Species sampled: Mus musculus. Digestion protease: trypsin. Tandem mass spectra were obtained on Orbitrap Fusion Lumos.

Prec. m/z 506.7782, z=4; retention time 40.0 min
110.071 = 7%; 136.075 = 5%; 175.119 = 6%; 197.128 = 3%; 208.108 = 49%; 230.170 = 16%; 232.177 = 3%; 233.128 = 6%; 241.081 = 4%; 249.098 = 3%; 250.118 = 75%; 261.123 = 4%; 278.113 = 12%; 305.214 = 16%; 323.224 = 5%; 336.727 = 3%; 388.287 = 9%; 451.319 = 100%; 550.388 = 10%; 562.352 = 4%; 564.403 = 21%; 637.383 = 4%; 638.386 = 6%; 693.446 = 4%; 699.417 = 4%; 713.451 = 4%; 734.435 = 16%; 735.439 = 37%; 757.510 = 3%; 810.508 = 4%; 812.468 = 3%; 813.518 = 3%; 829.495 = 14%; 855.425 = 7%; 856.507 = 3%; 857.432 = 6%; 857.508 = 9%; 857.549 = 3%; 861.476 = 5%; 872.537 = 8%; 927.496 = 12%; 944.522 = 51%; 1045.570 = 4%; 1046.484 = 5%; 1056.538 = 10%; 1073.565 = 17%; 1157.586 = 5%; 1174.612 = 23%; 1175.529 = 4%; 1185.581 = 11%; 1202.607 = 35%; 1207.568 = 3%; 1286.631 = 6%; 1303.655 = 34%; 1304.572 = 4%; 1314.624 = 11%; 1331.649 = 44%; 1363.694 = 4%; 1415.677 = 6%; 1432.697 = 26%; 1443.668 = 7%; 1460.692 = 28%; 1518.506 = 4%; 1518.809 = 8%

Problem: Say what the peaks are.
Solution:
- y(1), 451.319
- b(5), 944.522
- b(8), 1331.649
- b(7), 1202.607
- a(8), 1303.655
- b(9), 1460.692
- a(9), 1432.697
- a(7), 1174.612
- y(2), 564.403
- b(6), 1073.565
- cleaved tag, 305.214
- b(4), 829.495
- b(5)-NH3, 927.496
- b(7)-NH3, 1185.581
- b(8)-NH3, 1314.624
- b(6)-NH3, 1056.538
- b(9)-NH3, 1443.668
- y(3), 693.446
- a(6), 1045.570
- b(4)-NH3, 812.468

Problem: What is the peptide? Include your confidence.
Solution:
1. [TMTpro]-RPRDDEEEELK[TMTpro] (prob. 99%)

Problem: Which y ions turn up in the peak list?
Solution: y1, y2 and y3.

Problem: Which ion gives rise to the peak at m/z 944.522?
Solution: The peak at m/z 944.522 is the ion b(5), which here means the first 5 residues (RPRDD), charge 1+.

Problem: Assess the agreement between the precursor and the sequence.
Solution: The m/z should be 506.7781 in theory, so the error is +0.3 ppm.

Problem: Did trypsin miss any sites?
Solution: Missed cleavages: 1; C-terminal to R3.